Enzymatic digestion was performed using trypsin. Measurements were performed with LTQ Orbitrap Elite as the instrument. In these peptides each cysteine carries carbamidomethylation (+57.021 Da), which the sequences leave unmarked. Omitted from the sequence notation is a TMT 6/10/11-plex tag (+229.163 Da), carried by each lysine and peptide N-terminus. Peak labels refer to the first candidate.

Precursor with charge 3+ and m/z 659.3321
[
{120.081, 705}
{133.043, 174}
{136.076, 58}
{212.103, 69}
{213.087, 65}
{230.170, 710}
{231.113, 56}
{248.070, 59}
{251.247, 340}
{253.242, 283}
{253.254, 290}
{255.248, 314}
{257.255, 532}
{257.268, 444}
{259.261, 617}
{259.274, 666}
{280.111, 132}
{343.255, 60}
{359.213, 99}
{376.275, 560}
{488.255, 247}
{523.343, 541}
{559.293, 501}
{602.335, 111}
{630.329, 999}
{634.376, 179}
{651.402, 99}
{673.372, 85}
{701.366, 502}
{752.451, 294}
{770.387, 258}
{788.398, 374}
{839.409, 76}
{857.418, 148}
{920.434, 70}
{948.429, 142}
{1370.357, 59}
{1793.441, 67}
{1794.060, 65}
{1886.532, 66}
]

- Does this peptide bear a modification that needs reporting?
  The answer is no.

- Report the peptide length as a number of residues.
  13 residues.

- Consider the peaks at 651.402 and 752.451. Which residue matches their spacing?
  That is a gap of 101.049, so it matches threonine (T) (residue mass 101.048).

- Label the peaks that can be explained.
  376.275 y1+, 523.343 y2+, 651.402 y3+, 752.451 y4+, 359.213 b1+, 488.255 b2+, 559.293 b3+, 630.329 b4+, 701.366 b5+, 788.398 b6+, 948.429 b7+, 634.376 y3-NH3+, 770.387 b6-H2O+, 602.335 a4+, 673.372 a5+, 920.434 a7+, 248.070 int. SC, 120.081 imm F, 133.043 imm C(cam), 230.170 tag ion

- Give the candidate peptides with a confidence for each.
  EEAAASCFETQFK (confidence 0.99)